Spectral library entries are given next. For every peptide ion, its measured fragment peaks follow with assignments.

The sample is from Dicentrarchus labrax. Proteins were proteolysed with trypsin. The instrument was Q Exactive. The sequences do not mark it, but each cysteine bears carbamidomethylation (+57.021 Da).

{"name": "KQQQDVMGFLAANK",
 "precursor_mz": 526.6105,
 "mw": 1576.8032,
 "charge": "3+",
 "msms": [[110.072,29.8],[115.087,11.7,"int AA-CO"],[120.081,100.0,"b2-H2O++"],[129.102,77.3,"y1-H2O"],[130.086,14.7,"y1-NH3"],[136.076,16.5],[143.081,9.0,"int AA"],[147.113,23.1,"y1"],[157.134,8.5,"int LA-CO"],[159.091,9.4],[167.093,6.8],[173.128,14.5],[175.119,12.2],[177.102,15.5,"int GF-CO"],[183.113,7.8],[185.128,10.5,"int LA"],[195.088,9.4],[201.123,20.9],[204.134,8.2],[205.097,14.0,"int GF"],[209.092,6.9],[215.139,9.5],[221.128,39.7],[226.118,12.7],[228.134,9.3],[229.118,13.1],[233.165,11.6],[240.134,10.8,"b2-NH3"],[244.093,7.2,"int QD"],[244.128,9.1,"y2-NH3"],[245.076,7.1],[249.123,22.2],[257.124,9.2,"int QQ"],[261.156,32.3,"y2"],[297.155,6.9],[306.142,9.2,"b5-NH3++"],[314.656,8.4,"b5++"],[318.181,18.9,"int GFL"],[332.193,38.2,"y3"],[336.137,8.3,"int MGF"],[350.192,12.9],[368.192,11.1,"b3-NH3"],[385.219,7.5,"b3"],[402.246,6.9],[403.229,62.2,"y4"],[513.277,9.1,"b4"],[516.313,38.5,"y5"],[545.285,7.4],[575.340,7.1],[611.276,8.5,"b5-NH3"],[614.338,7.8],[628.305,93.6,"b5"],[663.312,7.2],[663.379,20.9,"y6"],[710.347,12.9,"b6-NH3"],[720.402,76.7,"y7"],[727.372,60.3,"b6"],[796.365,8.2],[802.464,18.0],[851.442,29.2,"y8"],[853.438,11.3],[858.416,7.5,"b7"],[915.437,9.7,"b8"],[959.461,7.8]]}
Assignment confidence: 99%

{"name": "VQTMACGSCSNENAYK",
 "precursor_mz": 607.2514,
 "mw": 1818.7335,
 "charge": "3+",
 "msms": [[126.564,16.4],[127.050,22.3],[127.421,17.0],[129.102,57.2,"y1-H2O"],[130.086,26.0,"y1-NH3"],[133.043,100.0,"imm(C(cam))"],[136.076,29.6,"imm(Y)"],[141.291,19.7],[147.113,33.4,"y1"],[157.097,24.0],[177.272,20.0],[184.494,17.1],[196.768,29.0],[200.139,22.0,"a2"],[201.097,16.3],[205.100,37.1,"int TM-CO"],[211.107,30.4,"b2-NH3"],[224.508,21.2],[225.043,22.9],[228.134,75.4,"b2"],[232.075,28.4,"int AC"],[233.096,31.6,"int TM"],[239.095,42.4],[242.150,20.6],[254.160,20.5],[283.347,24.4],[300.643,30.2],[304.133,26.2,"int TMA"],[310.175,29.6,"y2"],[310.275,21.6],[329.181,43.4,"b3"],[381.213,39.2,"y3"],[442.732,23.6],[495.254,44.1,"y4"],[738.341,25.6,"y6"],[746.227,23.1],[786.882,21.1],[825.373,91.1,"y7"],[985.405,38.4,"y8"],[1129.458,25.6,"y10"],[1244.589,23.1],[1302.691,24.2],[1876.046,24.1]]}
Assignment confidence: 99%

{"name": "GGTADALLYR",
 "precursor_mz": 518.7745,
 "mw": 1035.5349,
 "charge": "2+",
 "msms": [[72.082,34.2],[74.061,24.4,"imm(T)"],[84.045,23.0],[84.081,18.9],[86.097,72.5,"imm(L/I)"],[87.056,5.7,"a2"],[91.058,11.1],[101.071,21.0],[110.072,14.8],[113.071,5.5],[115.050,6.9,"b2"],[117.066,9.9],[120.081,29.5],[127.087,5.1],[129.066,7.7],[129.102,18.8],[130.086,10.5],[136.076,22.4,"imm(Y)"],[145.097,15.2],[147.113,14.8],[149.045,8.2],[155.081,6.8],[158.092,6.5,"y1-NH3"],[159.076,8.0],[167.055,36.5],[170.092,22.0],[173.092,9.5],[173.128,7.8],[175.119,26.5,"y1"],[187.071,6.7],[188.103,6.2,"a3"],[197.128,5.2],[198.087,29.9,"b3-H2O"],[216.098,25.2,"b3"],[218.150,6.2],[223.063,5.5],[231.113,20.5],[239.095,8.3],[241.129,36.2],[249.124,11.6],[259.107,9.8],[269.124,17.4,"b4-H2O"],[270.108,10.0],[281.051,6.7],[299.062,100.0],[300.155,7.1,"int DAL"],[321.156,9.4,"y2-NH3"],[333.213,6.4],[338.145,5.1],[338.182,23.0,"y2"],[344.976,24.1],[359.028,14.2],[366.141,5.6],[384.151,10.2,"b5-H2O"],[387.166,18.7],[415.036,15.3],[451.266,34.9,"y3"],[455.188,6.0,"b6-H2O"],[483.790,5.5],[564.350,33.3,"y4"],[632.360,11.0],[635.387,47.5,"y5"],[750.414,56.4,"y6"],[821.451,16.8,"y7"]]}
Assignment confidence: 99%

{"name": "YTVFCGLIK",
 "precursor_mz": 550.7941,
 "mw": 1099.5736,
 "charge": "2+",
 "msms": [[84.045,11.0],[84.081,16.5,"imm(K-NH3)"],[86.097,100.0,"imm(L/I)"],[87.056,4.5],[101.071,3.8],[102.055,13.2],[104.053,11.4],[110.072,7.2],[119.049,4.2],[120.081,52.9,"imm(F)"],[126.055,17.3],[127.087,8.8],[129.102,24.8,"y1-H2O"],[130.087,8.1,"y1-NH3"],[136.076,74.1,"imm(Y)"],[143.118,6.5,"int GL-CO"],[147.113,16.6,"y1"],[154.050,14.2],[171.076,14.4],[171.113,9.1,"int GL"],[173.128,15.5,"int TV-CO"],[175.090,7.3],[175.119,10.1],[183.149,7.2],[185.165,27.4],[189.087,47.8],[192.102,34.3],[201.123,4.4,"int TV"],[202.086,4.7],[203.085,6.7],[213.160,16.3],[215.139,10.8],[217.082,43.9],[217.137,5.9],[219.149,4.6],[237.123,28.6,"a2"],[241.082,4.2],[242.186,3.9,"y2-H2O"],[243.134,5.9],[247.108,17.9,"b2-H2O"],[259.092,3.9],[260.197,8.0,"y2"],[265.119,10.9,"b2"],[275.208,5.8],[284.197,11.2,"int GLI"],[302.152,4.4],[330.166,8.7],[331.145,9.3,"int CGL"],[346.176,4.3,"b3-H2O"],[347.167,10.6],[365.128,6.8,"int FCG"],[388.135,4.4],[430.302,6.0,"y4"],[450.217,5.7],[478.211,4.5,"int FCGL"],[519.216,8.3],[577.280,4.4],[590.336,9.2,"y5"],[634.243,8.7],[737.400,16.2,"y6"],[775.420,5.0],[836.469,17.1,"y7"],[904.459,5.8],[937.514,7.0,"y8"]]}
Assignment confidence: 99%

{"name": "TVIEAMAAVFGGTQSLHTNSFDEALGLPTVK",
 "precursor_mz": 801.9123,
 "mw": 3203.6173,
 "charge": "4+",
 "msms": [[227.176,6.7],[242.150,14.5,"int AAV"],[243.134,17.9,"int IE"],[245.076,21.0,"int DE"],[246.181,17.0,"y2"],[260.197,5.0],[274.122,15.2,"int AMA"],[280.165,8.1],[288.119,6.2],[314.115,6.1],[314.171,16.5,"int IEA"],[314.207,9.9,"b3"],[316.114,5.7,"int DEA"],[345.159,5.8,"int AMAA"],[347.228,5.3,"y3"],[357.213,9.3],[383.191,5.7],[426.271,14.1,"y4-H2O"],[443.249,6.8,"b4"],[444.281,100.0,"y4"],[450.271,8.8],[468.281,5.9],[474.202,9.7],[496.276,7.3,"b5-H2O"],[514.287,14.7,"b5"],[557.365,15.5,"y5"],[573.267,4.8],[614.387,87.4,"y6"],[627.314,9.3,"b6-H2O"],[638.350,5.9],[645.325,6.6,"b6"],[656.357,8.5],[674.321,5.4],[686.351,7.3],[698.351,11.3,"b7-H2O"],[716.363,16.3,"b7"],[727.470,42.9,"y7"],[769.391,20.6,"b8-H2O"],[787.400,20.5,"b8"],[798.507,23.9,"y8"],[830.444,5.0],[886.470,9.5,"b9"],[911.450,6.8],[927.552,11.5,"y9"],[1042.576,12.2,"y10"],[1058.544,7.0],[1078.043,8.5,"y21-NH3++"],[1086.549,10.4,"y21++"],[1113.530,5.0],[1152.578,5.4],[1160.084,7.7,"y22++"],[1245.540,10.7],[1355.658,5.3],[1374.600,5.9],[1375.598,11.2],[1393.624,8.7],[1431.524,5.5],[1491.756,7.9,"y14"],[1521.659,7.4],[1593.693,7.2],[1628.840,5.4],[1762.794,7.5],[1830.443,5.0],[3145.202,5.1]]}
Assignment confidence: 99%

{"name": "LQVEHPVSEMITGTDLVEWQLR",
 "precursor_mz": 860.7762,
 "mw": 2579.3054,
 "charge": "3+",
 "msms": [[183.113,7.4],[185.129,20.8],[197.128,8.0,"int PV"],[199.109,8.0],[201.123,7.4,"int VE-CO"],[204.019,6.3],[215.139,9.3,"int IT"],[217.137,6.1],[227.103,15.3],[228.134,6.3,"int QV"],[229.118,8.6,"int VE"],[242.113,10.6],[242.149,16.7,"b2"],[246.156,36.9],[268.166,72.2],[273.143,5.9],[286.176,39.9],[288.203,20.6,"y2"],[340.189,7.6],[357.139,6.9],[367.234,7.6],[375.151,9.3,"int TGTD"],[410.296,6.2],[416.262,16.8,"y3"],[575.782,7.7,"b10++"],[602.341,39.4,"y4"],[607.319,18.1,"b5"],[639.289,6.2],[668.322,13.4],[674.145,6.2],[731.383,62.5,"y5"],[764.067,6.2],[789.652,6.5],[803.439,10.5,"b7"],[830.452,49.0,"y6"],[832.446,6.6],[834.937,9.3],[890.470,8.7,"b8"],[943.533,19.6,"y7"],[996.452,15.8],[1001.492,6.0],[1002.507,7.5],[1019.519,29.4,"b9"],[1058.565,15.0,"y8"],[1059.566,16.1,"y8 M+1"],[1075.073,7.1],[1089.982,6.3],[1091.004,6.1],[1109.542,12.9],[1150.559,40.9,"b10"],[1159.608,8.5,"y9"],[1160.609,9.1,"y9 M+1"],[1198.619,11.5,"y10-H2O"],[1216.628,30.9,"y10"],[1263.633,15.1,"b11"],[1264.640,17.0,"b11 M+1"],[1290.128,7.0],[1317.679,25.1,"y11"],[1335.638,100.0],[1336.493,7.8],[1537.130,6.6],[1944.009,6.8],[2353.344,7.2],[2585.073,6.9]]}
Assignment confidence: 99%